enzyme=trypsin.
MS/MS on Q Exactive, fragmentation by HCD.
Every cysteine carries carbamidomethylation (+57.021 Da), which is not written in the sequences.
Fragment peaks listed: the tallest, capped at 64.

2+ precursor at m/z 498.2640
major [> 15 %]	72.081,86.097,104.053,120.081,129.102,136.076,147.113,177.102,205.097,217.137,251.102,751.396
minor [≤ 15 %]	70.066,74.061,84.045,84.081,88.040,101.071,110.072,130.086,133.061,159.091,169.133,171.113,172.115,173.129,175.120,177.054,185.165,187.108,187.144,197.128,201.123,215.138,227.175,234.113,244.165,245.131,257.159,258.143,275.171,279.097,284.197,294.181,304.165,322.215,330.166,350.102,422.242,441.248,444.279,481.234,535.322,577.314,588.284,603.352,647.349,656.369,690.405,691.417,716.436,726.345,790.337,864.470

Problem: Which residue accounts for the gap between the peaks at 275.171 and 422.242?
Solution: The spacing of 147.071 matches phenylalanine (F), whose residue mass is 147.068.

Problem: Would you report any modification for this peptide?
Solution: No, none.

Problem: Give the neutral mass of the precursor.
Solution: 994.513 Da. Working: subtract the proton mass 1.00728 from the m/z, then multiply by 2.

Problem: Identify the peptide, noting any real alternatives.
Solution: MLTDIFQK, probability 99%

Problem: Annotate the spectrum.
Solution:
| m/z | ion |
|---|---|
| 74.061 | imm. T |
| 84.045 | imm. Q-NH3 |
| 84.081 | imm. K-NH3 |
| 86.097 | imm. L/I |
| 88.040 | imm. D |
| 101.071 | imm. Q |
| 104.053 | imm. M |
| 120.081 | imm. F |
| 129.102 | y1-H2O |
| 130.086 | y1-NH3 |
| 147.113 | y1 |
| 217.137 | a2 |
| 245.131 | b2 |
| 257.159 | y2-H2O |
| 258.143 | y2-NH3 |
| 275.171 | y2 |
| 330.166 | int. LTD |
| 422.242 | y3 |
| 535.322 | y4 |
| 751.396 | y6 |

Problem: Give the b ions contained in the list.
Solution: b2.

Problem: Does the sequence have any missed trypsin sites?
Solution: No missed cleavages.

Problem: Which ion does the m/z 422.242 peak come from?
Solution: The identity of the m/z 422.242 peak is y3: the last 3 residues (FQK), charge 1+.

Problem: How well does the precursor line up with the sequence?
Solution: The m/z calculates to 498.2652, so the error is -2.3 ppm.